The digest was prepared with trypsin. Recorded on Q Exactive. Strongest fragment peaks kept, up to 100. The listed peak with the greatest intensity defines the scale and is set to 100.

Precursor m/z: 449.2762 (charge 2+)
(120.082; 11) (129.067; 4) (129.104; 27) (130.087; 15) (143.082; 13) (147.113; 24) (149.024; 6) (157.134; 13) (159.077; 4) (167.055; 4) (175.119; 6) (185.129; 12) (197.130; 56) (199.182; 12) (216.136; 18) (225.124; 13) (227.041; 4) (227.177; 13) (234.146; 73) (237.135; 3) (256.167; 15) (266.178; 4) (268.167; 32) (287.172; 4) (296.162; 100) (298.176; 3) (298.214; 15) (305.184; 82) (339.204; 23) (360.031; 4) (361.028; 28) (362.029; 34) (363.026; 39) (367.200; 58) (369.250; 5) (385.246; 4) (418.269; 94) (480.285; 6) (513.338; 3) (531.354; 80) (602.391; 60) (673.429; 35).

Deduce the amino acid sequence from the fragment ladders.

The precursor ion (m/z 449.2762, charge 2+) has a neutral mass of 896.538 Da.

Start at 19.018 (water plus a proton) and follow the y series from the C-terminus:
y1 147.113: +128.095 = K
y2 234.146: +87.033 = S
y3 305.184: +71.038 = A
y4 418.269: +113.085 = L/I
y5 531.354: +113.085 = L/I
y6 602.391: +71.037 = A
y7 673.429: +71.038 = A
Whole peptide (MH+) minus the last y ion: 224.12 = an unread stretch

b ladder as read from the N-terminus, with a proton (1.007) as the base:
b ion 225.124: +224.117 = an unread stretch
b ion 296.162: +71.038 = A
b ion 367.200: +71.038 = A
b ion 480.285: +113.085 = L/I

Combined: [gap 224.117]AALLASK. These steps give only the mass of each gap. Leu and Ile weigh the same, so both are written L.

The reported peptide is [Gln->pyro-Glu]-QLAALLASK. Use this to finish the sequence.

Gap 224.117 -> [Gln->pyro-Glu]-QL (224.116)
The peptide's calculated mass is 896.533 Da.

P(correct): 99%
Marked peaks: y1-H2O at 129.104, y1-NH3 at 130.087, AA internal at 143.082, y1 at 147.113, LA-CO internal at 157.134, AS internal at 159.077, LA internal at 185.129, a2 at 197.130, LL-CO internal at 199.182, y2-H2O at 216.136, b2 at 225.124, LL internal at 227.177, y2 at 234.146, LAA internal at 256.167, y5^2+ at 266.178, a3 at 268.167, y3-H2O at 287.172, b3 at 296.162, ALL internal at 298.214, y3 at 305.184, a4 at 339.204, b4 at 367.200, LAAL internal at 369.250, y8-NH3^2+ at 385.246, y4 at 418.269, b5 at 480.285, y5-H2O at 513.338, y5 at 531.354, y6 at 602.391, y7 at 673.429